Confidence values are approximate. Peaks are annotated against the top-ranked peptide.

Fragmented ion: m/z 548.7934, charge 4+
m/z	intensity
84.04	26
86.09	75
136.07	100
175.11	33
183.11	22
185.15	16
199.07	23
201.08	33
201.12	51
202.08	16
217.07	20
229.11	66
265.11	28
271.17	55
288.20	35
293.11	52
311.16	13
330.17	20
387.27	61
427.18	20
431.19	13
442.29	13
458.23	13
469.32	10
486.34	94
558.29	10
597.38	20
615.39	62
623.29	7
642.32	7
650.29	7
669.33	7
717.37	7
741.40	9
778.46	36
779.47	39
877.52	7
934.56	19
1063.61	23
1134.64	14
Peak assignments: [(86.09, "a1"), (175.11, "y1"), (201.12, "a2"), (229.11, "b2"), (271.17, "y2-NH3"), (288.20, "y2"), (293.11, "internal-YE"), (330.17, "internal-LDT"), (387.27, "y3"), (469.32, "y4-NH3"), (486.34, "y4"), (558.29, "b5"), (597.38, "y5-H2O"), (615.39, "y5"), (778.46, "y6"), (877.52, "y7"), (934.56, "y8"), (1063.61, "y9"), (1134.64, "y10")]
Sequence: LDLDTASTQLAEGVYEVVLR
Confidence in the match: 99%
Formula: C96H158N24O34
Calculated mass: 2191.1372 Da
Explained intensity: 63%
Bonds covered: 12 of 19
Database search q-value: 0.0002
Precursor neutral mass: 2191.144 Da

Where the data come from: Proteins were subjected to digestion with trypsin.